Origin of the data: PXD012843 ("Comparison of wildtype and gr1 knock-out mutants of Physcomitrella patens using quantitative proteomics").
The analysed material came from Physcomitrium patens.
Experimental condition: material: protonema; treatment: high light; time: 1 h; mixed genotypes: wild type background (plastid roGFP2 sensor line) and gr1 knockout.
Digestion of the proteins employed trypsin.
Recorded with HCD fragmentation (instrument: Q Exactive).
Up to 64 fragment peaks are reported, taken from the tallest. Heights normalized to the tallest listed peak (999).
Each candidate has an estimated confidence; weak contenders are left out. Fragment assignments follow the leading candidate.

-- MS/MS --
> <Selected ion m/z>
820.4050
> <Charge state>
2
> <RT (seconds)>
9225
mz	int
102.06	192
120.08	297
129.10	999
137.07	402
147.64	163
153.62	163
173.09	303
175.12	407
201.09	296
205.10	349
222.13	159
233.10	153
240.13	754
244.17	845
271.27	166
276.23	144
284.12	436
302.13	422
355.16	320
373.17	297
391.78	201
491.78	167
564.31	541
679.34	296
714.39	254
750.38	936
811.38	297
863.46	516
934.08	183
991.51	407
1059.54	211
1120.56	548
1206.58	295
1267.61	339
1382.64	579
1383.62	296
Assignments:
y1 175.12
y4 564.31
y5 679.34
y6 750.38
y7 863.46
y8 991.51
y9 1120.56
y10 1267.61
y11 1382.64
b3 373.17
b2-H2O 240.13
b3-H2O 355.16
a1 102.06
precursor-H2O²⁺ 811.38
immonium F 120.08
Likeliest peptide: EKDFEQIADFLER
Probability correct: 99%
Competing matches: none
Modified residues: none; Monoisotopic mass: 1638.7890 Da; Mass error: +4.0 ppm; Backbone bonds with an ion: 9 of 12; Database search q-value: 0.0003; Protein: Serine hydroxymethyltransferase (LOC112292574, A9TQS1); Position in protein: 408-420; Species: Physcomitrium patens